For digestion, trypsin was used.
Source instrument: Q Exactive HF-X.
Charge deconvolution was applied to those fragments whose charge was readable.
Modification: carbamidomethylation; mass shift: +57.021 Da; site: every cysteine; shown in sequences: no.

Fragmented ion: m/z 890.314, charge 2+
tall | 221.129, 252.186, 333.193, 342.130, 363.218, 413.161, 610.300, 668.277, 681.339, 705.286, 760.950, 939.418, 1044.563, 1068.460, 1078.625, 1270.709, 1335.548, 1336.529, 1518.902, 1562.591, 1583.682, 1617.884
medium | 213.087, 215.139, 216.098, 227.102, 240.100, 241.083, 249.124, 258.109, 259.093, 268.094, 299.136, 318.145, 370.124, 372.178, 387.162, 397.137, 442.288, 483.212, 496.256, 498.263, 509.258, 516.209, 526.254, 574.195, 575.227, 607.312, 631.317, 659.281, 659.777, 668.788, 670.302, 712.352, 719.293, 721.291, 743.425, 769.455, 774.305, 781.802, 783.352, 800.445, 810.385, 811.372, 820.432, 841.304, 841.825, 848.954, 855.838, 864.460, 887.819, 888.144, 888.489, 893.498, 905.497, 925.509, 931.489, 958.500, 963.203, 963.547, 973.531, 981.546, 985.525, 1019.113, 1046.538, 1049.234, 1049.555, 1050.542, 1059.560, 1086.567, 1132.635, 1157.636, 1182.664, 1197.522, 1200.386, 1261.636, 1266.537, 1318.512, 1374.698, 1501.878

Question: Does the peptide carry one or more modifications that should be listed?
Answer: Yes. Modification(s): phosphorylation on S3 and phosphorylation on S4.

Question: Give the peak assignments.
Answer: 333.193 (y2 +WK), 496.256 (y3 +Y), 610.300 (y4 +N), 681.339 (y5 +A), 810.385 (y6 +E), 939.418 (y7 +E), 1068.460 (y8 +E), 1197.522 (y9 +E), 249.124 (b2 +TF), 1266.537 (y10-H3PO4), 318.145 (b3-H3PO4), 221.129 (a2)

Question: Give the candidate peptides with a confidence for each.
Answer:
1. TFS[Phospho]S[Phospho]EEEEANYWK (probable, 90%)
2. T[Phospho]FSS[Phospho]EEEEANYWK (outside chance, 10%)
The peaks do not settle the modification site.

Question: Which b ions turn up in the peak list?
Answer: b2.

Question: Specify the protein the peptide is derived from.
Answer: Nuclear distribution protein nudE homolog 1 (NDE1, Q9NXR1), residues 7 to 19.

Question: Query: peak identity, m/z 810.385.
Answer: The m/z 810.385 peak is y6, meaning the last 6 residues (EANYWK), charge 1+.